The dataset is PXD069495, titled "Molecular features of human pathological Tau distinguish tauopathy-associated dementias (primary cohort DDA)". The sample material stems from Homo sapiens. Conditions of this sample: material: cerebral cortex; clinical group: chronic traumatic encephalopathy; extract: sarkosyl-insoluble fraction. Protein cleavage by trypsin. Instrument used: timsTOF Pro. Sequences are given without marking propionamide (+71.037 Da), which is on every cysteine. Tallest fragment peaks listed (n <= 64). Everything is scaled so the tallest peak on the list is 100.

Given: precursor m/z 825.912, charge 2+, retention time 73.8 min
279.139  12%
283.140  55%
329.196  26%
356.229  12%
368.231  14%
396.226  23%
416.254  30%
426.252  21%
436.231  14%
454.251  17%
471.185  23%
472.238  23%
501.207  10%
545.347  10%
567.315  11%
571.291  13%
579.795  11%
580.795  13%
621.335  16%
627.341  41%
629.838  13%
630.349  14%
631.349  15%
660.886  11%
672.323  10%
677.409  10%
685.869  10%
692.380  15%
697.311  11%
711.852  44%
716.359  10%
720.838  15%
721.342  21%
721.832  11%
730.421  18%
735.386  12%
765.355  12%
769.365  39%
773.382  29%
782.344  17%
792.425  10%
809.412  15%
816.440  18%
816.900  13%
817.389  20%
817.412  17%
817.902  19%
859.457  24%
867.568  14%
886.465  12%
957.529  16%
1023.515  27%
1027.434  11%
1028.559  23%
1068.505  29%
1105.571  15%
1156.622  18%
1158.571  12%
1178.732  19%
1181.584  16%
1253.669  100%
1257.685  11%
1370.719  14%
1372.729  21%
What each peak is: y3 +GPR = 329.196, y6 +VED = 672.323, y7 +T = 773.382, y8 +L = 886.465, y9 +H = 1023.515, y12(2+) +GWC = 720.838, y13(2+) +P = 769.365, b4 = 454.251, b6 +CH = 765.355, b4-H2O = 436.231, a4 = 426.252, p-H2O(2+) = 816.900, p-NH3(2+) = 817.389, y12(2+) iso1 = 721.342
Rank 1: LPGWCHLTVEDGPR
Posterior probability: 0.99
Modifications: only the fixed ones | Formula: C73H111N21O21S | Monoisotopic mass: 1649.7984 Da | Intensity explained: 23% | Cleavages seen: 8 of 13 | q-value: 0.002 | Protein: Neurochondrin (NCDN, Q9UBB6) | Residues: 465-478 | Protein's organism: Homo sapiens | Measured neutral mass: 1649.809 Da | Order not shown by the fragments: G3-W4, V9-D11, G12-R14